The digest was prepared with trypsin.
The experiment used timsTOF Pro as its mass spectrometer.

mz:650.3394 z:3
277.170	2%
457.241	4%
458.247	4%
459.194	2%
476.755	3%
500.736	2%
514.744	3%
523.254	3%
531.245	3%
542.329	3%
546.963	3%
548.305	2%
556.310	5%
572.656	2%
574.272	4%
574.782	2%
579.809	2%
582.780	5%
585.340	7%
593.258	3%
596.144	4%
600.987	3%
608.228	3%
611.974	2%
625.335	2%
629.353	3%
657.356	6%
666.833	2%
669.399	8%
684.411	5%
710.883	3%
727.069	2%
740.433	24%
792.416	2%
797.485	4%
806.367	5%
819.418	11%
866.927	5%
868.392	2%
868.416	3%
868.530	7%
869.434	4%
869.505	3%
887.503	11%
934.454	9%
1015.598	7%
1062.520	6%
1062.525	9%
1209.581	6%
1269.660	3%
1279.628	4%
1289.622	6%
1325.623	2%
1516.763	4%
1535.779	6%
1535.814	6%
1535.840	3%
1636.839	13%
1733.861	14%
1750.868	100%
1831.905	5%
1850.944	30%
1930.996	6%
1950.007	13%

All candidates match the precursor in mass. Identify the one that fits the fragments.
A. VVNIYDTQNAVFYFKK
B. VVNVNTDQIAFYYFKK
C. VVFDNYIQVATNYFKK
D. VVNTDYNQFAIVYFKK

D, sequence VVNTDYNQFAIVYFKK. Compare the matched b and y ions: 3 for A, 3 for B, 2 for C and 11 for D.

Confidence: probable
Peak annotations: y4 (585.340) | y10++ (629.353) | y5 (684.411) | y11++ (710.883) | y6 (797.485) | b7 (806.367) | y7 (868.530) | y8 (1015.598) | y12 (1535.779) | y13 (1636.839) | y14-NH3 (1733.861) | y14 (1750.868)